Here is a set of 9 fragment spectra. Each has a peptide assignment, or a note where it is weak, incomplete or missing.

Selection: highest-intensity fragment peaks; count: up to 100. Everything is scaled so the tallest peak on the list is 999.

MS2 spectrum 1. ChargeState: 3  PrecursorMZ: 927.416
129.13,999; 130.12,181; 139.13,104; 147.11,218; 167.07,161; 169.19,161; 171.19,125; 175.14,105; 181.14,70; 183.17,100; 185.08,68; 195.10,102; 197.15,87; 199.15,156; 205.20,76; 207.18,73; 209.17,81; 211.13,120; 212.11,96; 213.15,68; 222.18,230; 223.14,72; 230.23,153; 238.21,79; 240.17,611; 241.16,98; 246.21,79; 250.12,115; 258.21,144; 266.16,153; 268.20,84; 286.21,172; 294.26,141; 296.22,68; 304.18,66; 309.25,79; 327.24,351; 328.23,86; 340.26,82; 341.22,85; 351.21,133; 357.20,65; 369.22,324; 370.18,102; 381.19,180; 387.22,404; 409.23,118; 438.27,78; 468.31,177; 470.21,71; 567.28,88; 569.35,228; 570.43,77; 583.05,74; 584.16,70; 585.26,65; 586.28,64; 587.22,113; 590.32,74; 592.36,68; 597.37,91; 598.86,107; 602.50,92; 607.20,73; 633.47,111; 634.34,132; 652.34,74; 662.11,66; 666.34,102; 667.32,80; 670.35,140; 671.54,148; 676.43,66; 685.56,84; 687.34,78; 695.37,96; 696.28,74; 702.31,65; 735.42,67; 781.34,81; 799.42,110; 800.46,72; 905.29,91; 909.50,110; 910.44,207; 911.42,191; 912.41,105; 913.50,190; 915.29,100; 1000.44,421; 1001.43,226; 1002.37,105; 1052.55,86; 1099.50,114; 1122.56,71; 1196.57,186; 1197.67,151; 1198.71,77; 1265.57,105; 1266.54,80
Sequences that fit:
1. EKEPTKPLES[+79.9663]PTS[+79.9663]PVSNETTSSFK (prob. 60%)
2. EKEPTKPLESPT[+79.9663]S[+79.9663]PVSNETTSSFK (prob. 35%)
Positional isomers that this scan does not fully resolve.
Measured neutral mass: 2779.226 Da
Peaks accounted for (top candidate): [(129.13, "y1-H2O"), (147.11, "y1"), (230.23, "a2"), (240.17, "b2-H2O"), (258.21, "b2"), (294.26, "y2"), (357.20, "b6^2+"), (369.22, "b3-H2O"), (381.19, "y3"), (387.22, "b3"), (468.31, "y4"), (567.28, "b5-H2O"), (569.35, "y5"), (570.43, "y5 isotope"), (598.86, "y11^2+"), (633.47, "y12-H3PO4^2+"), (652.34, "y6-H2O"), (670.35, "y6"), (695.37, "b6-H2O"), (781.34, "y14^2+ or y7-H2O"), (799.42, "y7"), (800.46, "y7 isotope"), (913.50, "y8"), (1000.44, "y9"), (1001.43, "y9 isotope"), (1052.55, "b9"), (1099.50, "y10"), (1196.57, "y11"), (1265.57, "y12-H3PO4"), (1266.54, "y12-H3PO4 isotope")]

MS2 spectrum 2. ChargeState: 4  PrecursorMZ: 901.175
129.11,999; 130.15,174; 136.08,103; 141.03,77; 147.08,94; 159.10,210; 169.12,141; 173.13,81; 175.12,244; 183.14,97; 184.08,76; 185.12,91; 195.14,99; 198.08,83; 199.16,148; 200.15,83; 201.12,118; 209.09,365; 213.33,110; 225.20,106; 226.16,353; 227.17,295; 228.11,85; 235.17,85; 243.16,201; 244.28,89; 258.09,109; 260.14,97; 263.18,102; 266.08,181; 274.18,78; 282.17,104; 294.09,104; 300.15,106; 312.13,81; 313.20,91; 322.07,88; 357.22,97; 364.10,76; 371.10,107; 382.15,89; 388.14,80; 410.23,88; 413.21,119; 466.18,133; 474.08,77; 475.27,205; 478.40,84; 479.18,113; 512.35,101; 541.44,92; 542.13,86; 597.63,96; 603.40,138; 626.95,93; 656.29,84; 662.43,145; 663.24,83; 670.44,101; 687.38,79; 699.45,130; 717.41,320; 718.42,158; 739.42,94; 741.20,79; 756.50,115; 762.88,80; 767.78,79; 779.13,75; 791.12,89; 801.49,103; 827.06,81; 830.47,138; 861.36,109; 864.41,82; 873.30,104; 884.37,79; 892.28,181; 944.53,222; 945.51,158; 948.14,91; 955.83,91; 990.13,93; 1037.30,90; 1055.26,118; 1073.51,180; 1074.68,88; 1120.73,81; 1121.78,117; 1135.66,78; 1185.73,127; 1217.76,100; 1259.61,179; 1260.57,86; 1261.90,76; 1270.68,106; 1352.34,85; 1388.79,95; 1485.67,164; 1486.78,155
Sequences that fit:
1. NKGPS[+79.9663]PVSSEGIKDFFSMKPEWENLNQSNVR (prob. 45%)
2. NKGPSPVSS[+79.9663]EGIKDFFSMKPEWENLNQSNVR (prob. 30%)
3. NKGPSPVS[+79.9663]SEGIKDFFSMKPEWENLNQSNVR (prob. 20%)
Positional isomers that this scan does not fully resolve.
Measured neutral mass: 3600.671 Da
Peaks accounted for (top candidate): [(159.10, "immonium W"), (175.12, "y1"), (199.16, "b4^2+"), (226.16, "b2-NH3"), (243.16, "b2"), (274.18, "y2"), (282.17, "b3-H2O or b6-H3PO4^2+"), (300.15, "b3"), (388.14, "y3"), (466.18, "b5-H3PO4"), (475.27, "y4"), (603.40, "y5"), (662.43, "b7-H3PO4"), (663.24, "b7-H3PO4 isotope"), (717.41, "y6"), (718.42, "y6 isotope"), (830.47, "y7"), (944.53, "y8"), (945.51, "y8 isotope"), (990.13, "y16^2+"), (1073.51, "y9"), (1074.68, "y9 isotope"), (1135.66, "b12-H3PO4"), (1259.61, "y10"), (1260.57, "y10 isotope"), (1388.79, "y11"), (1485.67, "y12"), (1486.78, "y12 isotope")]

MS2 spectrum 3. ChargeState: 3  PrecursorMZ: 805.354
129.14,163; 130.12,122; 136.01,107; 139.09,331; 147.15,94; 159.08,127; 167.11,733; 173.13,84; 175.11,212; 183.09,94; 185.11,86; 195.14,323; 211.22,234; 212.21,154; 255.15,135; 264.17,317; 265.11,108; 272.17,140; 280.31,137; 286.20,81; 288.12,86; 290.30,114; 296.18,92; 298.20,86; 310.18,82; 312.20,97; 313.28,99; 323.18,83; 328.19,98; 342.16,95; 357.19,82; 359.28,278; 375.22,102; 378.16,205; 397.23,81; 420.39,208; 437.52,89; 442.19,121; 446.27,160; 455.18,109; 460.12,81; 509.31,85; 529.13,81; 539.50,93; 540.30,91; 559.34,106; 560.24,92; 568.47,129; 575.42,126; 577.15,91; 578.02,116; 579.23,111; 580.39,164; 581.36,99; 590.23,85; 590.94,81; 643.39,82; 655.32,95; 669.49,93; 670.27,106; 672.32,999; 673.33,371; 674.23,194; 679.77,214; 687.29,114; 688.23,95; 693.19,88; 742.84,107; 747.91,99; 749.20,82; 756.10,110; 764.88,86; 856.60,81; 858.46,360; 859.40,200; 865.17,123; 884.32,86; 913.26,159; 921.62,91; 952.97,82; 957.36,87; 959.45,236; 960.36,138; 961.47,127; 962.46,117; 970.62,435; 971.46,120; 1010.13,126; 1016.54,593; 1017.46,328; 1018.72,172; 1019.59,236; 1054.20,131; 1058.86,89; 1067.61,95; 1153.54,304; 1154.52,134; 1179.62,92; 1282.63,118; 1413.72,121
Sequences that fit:
1. LPS[+79.9663]PPNTVDMEHGTWPSESPR (prob. 95%)
Calculated monoisotopic mass: 2413.0410 Da | Intensity explained: 41% | Measured neutral mass: 2413.040 Da | Order not shown by the fragments: L1-P2, P5-N6, T7-V8, S17-E18
Peaks accounted for: [(159.08, "immonium W"), (175.11, "y1"), (211.22, "b2"), (255.15, "y2-NH3"), (272.17, "y2"), (288.12, "y5^2+"), (342.16, "y3-NH3"), (359.28, "y3"), (378.16, "b3"), (575.42, "y5"), (577.15, "y10^2+ or y15^3+"), (655.32, "y6-NH3"), (672.32, "y6"), (673.33, "y6 isotope"), (764.88, "y13^2+"), (858.46, "y7"), (859.40, "y7 isotope"), (865.17, "y15^2+"), (959.45, "y8"), (960.36, "y8 isotope"), (970.62, "y17^2+"), (1016.54, "y9"), (1017.46, "y9 isotope"), (1153.54, "y10"), (1154.52, "y10 isotope"), (1282.63, "y11"), (1413.72, "y12")]

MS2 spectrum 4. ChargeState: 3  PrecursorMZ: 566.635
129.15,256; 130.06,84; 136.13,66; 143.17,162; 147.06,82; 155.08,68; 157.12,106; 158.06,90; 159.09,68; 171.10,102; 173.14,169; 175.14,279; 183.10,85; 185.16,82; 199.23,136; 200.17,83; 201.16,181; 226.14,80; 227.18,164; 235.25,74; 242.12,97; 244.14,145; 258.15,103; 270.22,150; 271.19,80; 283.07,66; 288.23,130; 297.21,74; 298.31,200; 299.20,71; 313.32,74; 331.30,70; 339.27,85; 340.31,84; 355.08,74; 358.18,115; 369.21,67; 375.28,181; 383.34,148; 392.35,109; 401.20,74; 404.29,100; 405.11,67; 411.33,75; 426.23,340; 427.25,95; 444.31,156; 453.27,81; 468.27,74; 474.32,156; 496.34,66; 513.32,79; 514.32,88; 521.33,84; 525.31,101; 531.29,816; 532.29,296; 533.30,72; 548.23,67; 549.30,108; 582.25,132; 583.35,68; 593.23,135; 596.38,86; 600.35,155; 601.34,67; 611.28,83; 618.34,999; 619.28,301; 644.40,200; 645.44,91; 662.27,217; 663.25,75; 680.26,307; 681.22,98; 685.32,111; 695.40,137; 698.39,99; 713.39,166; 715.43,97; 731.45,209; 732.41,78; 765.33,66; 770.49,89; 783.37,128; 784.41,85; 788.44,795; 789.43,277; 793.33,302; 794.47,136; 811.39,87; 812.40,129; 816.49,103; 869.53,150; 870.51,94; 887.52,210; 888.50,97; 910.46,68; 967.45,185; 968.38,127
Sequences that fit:
1. SRS[+79.9663]LSSIVGLSGVSLR (prob. 70%)
2. SRSLS[+79.9663]SIVGLSGVSLR (prob. 25%)
Positional isomers that this scan does not fully resolve.
Measured neutral mass: 1696.883 Da
Peaks accounted for (top candidate): [(157.12, "y1-H2O or b3-H3PO4^2+"), (175.14, "y1"), (226.14, "b2-H2O"), (244.14, "b2"), (270.22, "y2-H2O"), (288.23, "y2"), (358.18, "y3-NH3"), (375.28, "y3"), (426.23, "b4-H3PO4"), (427.25, "b4-H3PO4 isotope"), (444.31, "y9^2+"), (474.32, "y4"), (514.32, "y5-NH3"), (531.29, "y5"), (532.29, "y5 isotope"), (593.23, "b5-H2O"), (600.35, "b6-H3PO4 or y6-H2O"), (611.28, "b5"), (618.34, "y6"), (619.28, "y6 isotope"), (644.40, "y13^2+"), (662.27, "b13^2+"), (680.26, "b6-H2O"), (731.45, "y7"), (732.41, "y7 isotope"), (783.37, "a7"), (788.44, "y8"), (789.43, "y8 isotope"), (793.33, "b7-H2O"), (794.47, "b7-H2O isotope"), (811.39, "b7"), (887.52, "y9"), (888.50, "y9 isotope"), (910.46, "b8"), (967.45, "b9"), (968.38, "b9 isotope")]

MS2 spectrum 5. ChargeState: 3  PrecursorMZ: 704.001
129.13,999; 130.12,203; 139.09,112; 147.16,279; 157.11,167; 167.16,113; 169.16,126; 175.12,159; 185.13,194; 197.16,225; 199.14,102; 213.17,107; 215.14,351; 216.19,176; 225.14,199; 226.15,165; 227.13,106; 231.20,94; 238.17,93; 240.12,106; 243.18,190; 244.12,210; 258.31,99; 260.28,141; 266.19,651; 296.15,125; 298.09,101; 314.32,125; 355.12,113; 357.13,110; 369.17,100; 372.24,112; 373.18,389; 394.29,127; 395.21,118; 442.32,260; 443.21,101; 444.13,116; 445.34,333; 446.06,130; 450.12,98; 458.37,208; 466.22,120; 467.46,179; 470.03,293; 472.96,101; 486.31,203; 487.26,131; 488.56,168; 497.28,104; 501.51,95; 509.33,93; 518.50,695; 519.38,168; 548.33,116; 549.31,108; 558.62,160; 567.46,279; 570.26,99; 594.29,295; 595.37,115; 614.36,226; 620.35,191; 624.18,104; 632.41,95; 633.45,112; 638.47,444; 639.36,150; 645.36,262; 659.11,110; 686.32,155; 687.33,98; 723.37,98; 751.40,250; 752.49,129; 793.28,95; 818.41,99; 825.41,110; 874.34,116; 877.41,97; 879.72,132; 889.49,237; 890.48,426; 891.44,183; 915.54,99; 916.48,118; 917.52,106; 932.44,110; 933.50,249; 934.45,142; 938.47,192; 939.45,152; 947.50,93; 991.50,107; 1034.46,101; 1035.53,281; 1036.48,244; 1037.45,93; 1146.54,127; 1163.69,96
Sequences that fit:
1. S[+79.9663]PVKEDIKPPAEAKS[+79.9663]PEK (prob. 99%)
Calculated monoisotopic mass: 2108.9796 Da | Intensity explained: 30% | Measured neutral mass: 2108.981 Da | Order not shown by the fragments: S1-K8, P9-E12, A13-S15, P16-E17
Peaks accounted for: [(129.13, "y1-H2O"), (147.16, "y1"), (167.16, "b2-H3PO4"), (266.19, "b3-H3PO4"), (373.18, "y3"), (394.29, "b4-H3PO4"), (442.32, "y4-H3PO4"), (443.21, "y4-H3PO4 isotope"), (518.50, "y10-H3PO4^2+ or y9^2+"), (567.46, "y10^2+"), (570.26, "y5-H3PO4"), (638.47, "b6-H3PO4"), (639.36, "b6-H3PO4 isotope"), (686.32, "b12^2+"), (751.40, "b7-H3PO4"), (752.49, "b7-H3PO4 isotope"), (933.50, "b17-H3PO4^2+")]

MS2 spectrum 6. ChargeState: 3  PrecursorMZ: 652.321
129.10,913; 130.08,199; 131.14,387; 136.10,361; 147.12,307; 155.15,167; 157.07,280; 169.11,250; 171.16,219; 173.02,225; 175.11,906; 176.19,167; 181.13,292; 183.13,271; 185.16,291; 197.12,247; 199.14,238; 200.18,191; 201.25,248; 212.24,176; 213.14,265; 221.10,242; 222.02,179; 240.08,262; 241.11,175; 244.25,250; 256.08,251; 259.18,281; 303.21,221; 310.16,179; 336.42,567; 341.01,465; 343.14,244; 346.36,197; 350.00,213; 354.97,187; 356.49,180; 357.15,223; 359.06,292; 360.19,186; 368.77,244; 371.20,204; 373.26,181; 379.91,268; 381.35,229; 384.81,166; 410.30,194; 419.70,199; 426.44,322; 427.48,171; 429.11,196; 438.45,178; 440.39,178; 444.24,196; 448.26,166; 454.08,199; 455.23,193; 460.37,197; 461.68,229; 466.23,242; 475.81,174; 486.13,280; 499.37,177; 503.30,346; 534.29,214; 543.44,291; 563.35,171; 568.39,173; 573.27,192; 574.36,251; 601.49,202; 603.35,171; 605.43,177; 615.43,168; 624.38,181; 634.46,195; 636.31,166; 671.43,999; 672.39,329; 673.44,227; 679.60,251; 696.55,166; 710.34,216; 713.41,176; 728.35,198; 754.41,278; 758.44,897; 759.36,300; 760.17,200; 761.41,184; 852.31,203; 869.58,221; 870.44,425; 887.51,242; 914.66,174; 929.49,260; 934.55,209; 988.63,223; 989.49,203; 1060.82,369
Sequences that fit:
1. KS[+79.9663]TSIDTGPTESPASLKR (prob. 45%)
2. KSTS[+79.9663]IDTGPTESPASLKR (prob. 40%)
3. KST[+79.9663]SIDTGPTESPASLKR (prob. 5%)
4. KSTSIDT[+79.9663]GPTESPASLKR (prob. 5%)
Positional isomers that this scan does not fully resolve.
Measured neutral mass: 1953.941 Da
Peaks accounted for (top candidate): [(157.07, "y1-H2O"), (175.11, "y1"), (199.14, "b3^2+"), (303.21, "y2"), (336.42, "y6^2+"), (503.30, "y4"), (543.44, "y10^2+"), (574.36, "y5"), (671.43, "y6"), (672.39, "y6 isotope"), (758.44, "y7"), (759.36, "y7 isotope"), (852.31, "b8-H2O"), (870.44, "b8"), (887.51, "y8")]

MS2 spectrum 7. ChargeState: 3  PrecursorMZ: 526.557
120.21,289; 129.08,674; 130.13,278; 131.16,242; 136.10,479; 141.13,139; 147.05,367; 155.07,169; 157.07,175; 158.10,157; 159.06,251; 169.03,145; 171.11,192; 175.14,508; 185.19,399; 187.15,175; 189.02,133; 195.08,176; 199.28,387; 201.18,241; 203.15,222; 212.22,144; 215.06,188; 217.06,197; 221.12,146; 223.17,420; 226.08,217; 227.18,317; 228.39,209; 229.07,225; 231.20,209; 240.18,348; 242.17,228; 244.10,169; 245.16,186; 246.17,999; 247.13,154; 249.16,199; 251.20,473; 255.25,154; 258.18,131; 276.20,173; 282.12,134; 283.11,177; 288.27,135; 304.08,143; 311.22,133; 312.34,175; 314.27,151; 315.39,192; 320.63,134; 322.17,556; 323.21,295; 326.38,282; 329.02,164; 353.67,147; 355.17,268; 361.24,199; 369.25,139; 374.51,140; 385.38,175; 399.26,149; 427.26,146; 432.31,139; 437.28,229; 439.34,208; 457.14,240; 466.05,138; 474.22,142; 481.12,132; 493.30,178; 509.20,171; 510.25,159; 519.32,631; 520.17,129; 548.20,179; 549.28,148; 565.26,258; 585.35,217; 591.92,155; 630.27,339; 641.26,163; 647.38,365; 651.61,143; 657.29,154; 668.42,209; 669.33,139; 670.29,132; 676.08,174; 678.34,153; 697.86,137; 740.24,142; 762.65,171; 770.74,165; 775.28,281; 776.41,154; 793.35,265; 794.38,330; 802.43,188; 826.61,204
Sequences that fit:
1. SAS[+79.9663]TGAQTFQSADAR (prob. 45%)
2. SASTGAQT[+79.9663]FQSADAR (prob. 35%)
3. S[+79.9663]ASTGAQTFQSADAR (prob. 10%)
4. SAST[+79.9663]GAQTFQSADAR (prob. 10%)
Positional isomers that this scan does not fully resolve.
Measured neutral mass: 1576.649 Da
Peaks accounted for (top candidate): [(141.13, "b2-H2O"), (159.06, "b2"), (175.14, "y1"), (246.17, "y2"), (361.24, "y3"), (432.31, "y4"), (519.32, "y5"), (520.17, "y5 isotope"), (647.38, "y6"), (794.38, "y7")]

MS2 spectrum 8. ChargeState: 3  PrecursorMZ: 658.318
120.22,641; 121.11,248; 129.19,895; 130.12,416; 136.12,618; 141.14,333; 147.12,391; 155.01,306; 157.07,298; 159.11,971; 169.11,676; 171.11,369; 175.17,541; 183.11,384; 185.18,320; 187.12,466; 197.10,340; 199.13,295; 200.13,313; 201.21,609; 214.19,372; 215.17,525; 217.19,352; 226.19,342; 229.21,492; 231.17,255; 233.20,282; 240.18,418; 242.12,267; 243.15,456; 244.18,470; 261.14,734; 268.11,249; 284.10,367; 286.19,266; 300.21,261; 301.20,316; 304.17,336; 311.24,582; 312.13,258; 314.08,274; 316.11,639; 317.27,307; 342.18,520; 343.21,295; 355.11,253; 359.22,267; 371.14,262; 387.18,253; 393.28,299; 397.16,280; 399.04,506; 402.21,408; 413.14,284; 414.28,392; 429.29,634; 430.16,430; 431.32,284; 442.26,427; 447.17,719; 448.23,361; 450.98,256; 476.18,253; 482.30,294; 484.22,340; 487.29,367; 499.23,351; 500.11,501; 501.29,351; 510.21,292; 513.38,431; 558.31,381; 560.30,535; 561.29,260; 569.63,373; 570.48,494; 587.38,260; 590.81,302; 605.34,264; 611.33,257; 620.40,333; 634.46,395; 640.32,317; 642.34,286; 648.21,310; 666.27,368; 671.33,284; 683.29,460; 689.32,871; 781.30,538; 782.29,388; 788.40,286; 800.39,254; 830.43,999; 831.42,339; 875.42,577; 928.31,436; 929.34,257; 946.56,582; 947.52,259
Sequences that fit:
1. S[+79.9663]LKEENFVASVELWNK (prob. 90%)
2. SLKEENFVAS[+79.9663]VELWNK (prob. 10%)
Positional isomers that this scan does not fully resolve.
Calculated monoisotopic mass: 1971.9343 Da | Intensity explained: 28% | Measured neutral mass: 1971.932 Da | Order not shown by the fragments: S1-N6
Peaks accounted for (top candidate): [(147.12, "y1"), (159.11, "immonium W"), (183.11, "b2-H3PO4"), (243.15, "y2-H2O"), (261.14, "y2"), (311.24, "b3-H3PO4"), (447.17, "y3"), (510.21, "a4"), (560.30, "y4"), (561.29, "y4 isotope"), (671.33, "y5-H2O"), (683.29, "b6-H3PO4"), (689.32, "y5"), (781.30, "b6"), (788.40, "y6"), (830.43, "b7-H3PO4"), (831.42, "b7-H3PO4 isotope"), (875.42, "y7"), (928.31, "b7"), (929.34, "b7 isotope"), (946.56, "y8"), (947.52, "y8 isotope")]

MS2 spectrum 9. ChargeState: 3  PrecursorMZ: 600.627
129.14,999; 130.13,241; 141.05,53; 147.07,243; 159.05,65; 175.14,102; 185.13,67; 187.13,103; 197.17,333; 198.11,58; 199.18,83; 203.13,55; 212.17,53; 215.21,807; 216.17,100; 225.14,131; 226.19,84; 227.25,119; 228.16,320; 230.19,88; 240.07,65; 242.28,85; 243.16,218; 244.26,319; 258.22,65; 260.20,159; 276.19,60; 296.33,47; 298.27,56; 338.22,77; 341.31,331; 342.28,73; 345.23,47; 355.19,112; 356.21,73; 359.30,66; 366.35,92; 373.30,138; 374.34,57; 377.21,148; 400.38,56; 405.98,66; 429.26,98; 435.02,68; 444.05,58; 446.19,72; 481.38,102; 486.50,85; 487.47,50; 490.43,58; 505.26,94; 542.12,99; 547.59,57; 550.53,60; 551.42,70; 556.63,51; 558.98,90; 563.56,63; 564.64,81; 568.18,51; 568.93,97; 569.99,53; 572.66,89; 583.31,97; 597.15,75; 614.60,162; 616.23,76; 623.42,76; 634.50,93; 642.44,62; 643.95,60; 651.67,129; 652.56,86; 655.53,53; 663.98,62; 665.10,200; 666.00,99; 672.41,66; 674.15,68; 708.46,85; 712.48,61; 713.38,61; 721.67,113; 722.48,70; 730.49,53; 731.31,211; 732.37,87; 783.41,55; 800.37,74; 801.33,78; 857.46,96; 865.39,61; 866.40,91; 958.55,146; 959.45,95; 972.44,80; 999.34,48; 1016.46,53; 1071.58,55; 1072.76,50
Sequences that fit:
1. ELITTKDTS[+79.9663]PEKTEK (prob. 95%)
Calculated monoisotopic mass: 1798.8601 Da | Intensity explained: 36% | Measured neutral mass: 1798.859 Da | Order not shown by the fragments: E1-L2, I3-T4, T5-D7, T8-S9
Peaks accounted for: [(129.14, "y1-H2O"), (147.07, "y1"), (215.21, "a2"), (225.14, "b2-H2O"), (243.16, "b2"), (258.22, "y2-H2O"), (276.19, "y2"), (338.22, "b3-H2O"), (366.35, "y6^2+ or y9-H2O^3+"), (377.21, "y3"), (429.26, "a4"), (486.50, "b9-H3PO4^2+"), (505.26, "y4"), (623.42, "y11-H3PO4^2+"), (634.50, "y5"), (672.41, "y11^2+"), (712.48, "b12^2+"), (713.38, "y6-H2O"), (730.49, "y13-H3PO4^2+"), (731.31, "y6"), (732.37, "y6 isotope"), (800.37, "y7-H3PO4"), (801.33, "b7"), (999.34, "y8"), (1016.46, "y9-H3PO4")]

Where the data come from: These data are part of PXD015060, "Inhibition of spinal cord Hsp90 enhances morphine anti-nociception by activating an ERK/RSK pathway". The specimen is from Mus musculus. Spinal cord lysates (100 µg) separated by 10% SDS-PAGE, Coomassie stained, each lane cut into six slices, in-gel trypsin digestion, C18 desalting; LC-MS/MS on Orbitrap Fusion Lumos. Data acquired on Orbitrap Fusion Lumos. Fragments were measured at unit resolution, so match them within 0.5 m/z.